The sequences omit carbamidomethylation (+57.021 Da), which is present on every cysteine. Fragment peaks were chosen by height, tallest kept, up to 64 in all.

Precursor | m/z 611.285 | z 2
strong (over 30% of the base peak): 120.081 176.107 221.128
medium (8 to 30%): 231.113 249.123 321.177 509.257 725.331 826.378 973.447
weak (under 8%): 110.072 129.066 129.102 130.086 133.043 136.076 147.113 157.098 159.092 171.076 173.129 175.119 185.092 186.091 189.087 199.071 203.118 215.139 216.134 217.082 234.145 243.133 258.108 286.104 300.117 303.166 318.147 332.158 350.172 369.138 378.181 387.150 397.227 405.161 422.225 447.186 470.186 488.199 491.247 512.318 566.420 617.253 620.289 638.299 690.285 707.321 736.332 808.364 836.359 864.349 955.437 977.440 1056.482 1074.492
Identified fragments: 147.11: y1 +K; 234.15: y2 +S; 321.18: y3 +S; 422.23: y4 +T; 509.26: y5 +S; 638.30: y6 +E; 725.33: y7 +S; 826.38: y8 +T; 973.45: y9 +F; 1074.49: y10 +T; 249.12: b2 +FT; 129.10: y1-H2O; 130.09: y1-NH3; 216.13: y2-H2O; 303.17: y3-H2O; 491.25: y5-H2O; 620.29: y6-H2O; 707.32: y7-H2O; 808.36: y8-H2O; 955.44: y9-H2O; 1056.48: y10-H2O; 231.11: b2-H2O; 378.18: b3-H2O; 221.13: a2; 171.08: int TS-H2O; 189.09: int TS; 199.07: int SE-H2O; 217.08: int SE; 332.16: int TFT-H2O; 350.17: int TFT; 405.16: int TSES; 120.08: imm(F)
Match: FTFTSESTSSK
Match confidence: 99%
Not ruled out: -
Mods: none
Formula: C53H80N12O21
Share of listed intensity explained: 76%
Backbone bonds with an ion: 10 of 10
Neutral mass: 1220.555 Da
Stretches of unproven order: none

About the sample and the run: Species in the dataset: Spodoptera frugiperda and Trichoplusia ni. The sample: strain: Sf21; material: cells; extract: tryptic peptides, high pH reversed-phase prefractionated; method: MaxQuant Andromeda peak list, HCD FTMS. Protease: trypsin. Fragment peaks have been charge-reduced to 1+ wherever their charge could be determined.